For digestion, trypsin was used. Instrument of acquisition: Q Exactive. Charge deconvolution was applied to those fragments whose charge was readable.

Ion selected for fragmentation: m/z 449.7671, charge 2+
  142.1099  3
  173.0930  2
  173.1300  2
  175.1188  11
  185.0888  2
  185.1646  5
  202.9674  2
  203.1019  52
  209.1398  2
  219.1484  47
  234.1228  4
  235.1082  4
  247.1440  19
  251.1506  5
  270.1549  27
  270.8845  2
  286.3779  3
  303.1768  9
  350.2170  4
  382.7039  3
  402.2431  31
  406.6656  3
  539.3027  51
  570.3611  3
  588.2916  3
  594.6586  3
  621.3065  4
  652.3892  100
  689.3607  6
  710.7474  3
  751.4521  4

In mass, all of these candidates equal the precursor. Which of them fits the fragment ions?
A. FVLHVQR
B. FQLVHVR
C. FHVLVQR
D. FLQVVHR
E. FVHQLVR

Option A.

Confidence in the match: confident
Ion assignments: y1 175.1188; a2 219.1484; b2 247.1440; internal LH 251.1506; y4^2+ 270.1549; y2 303.1768; internal VLH 350.2170; y3 402.2431; y4 539.3027; y5 652.3892; y6 751.4521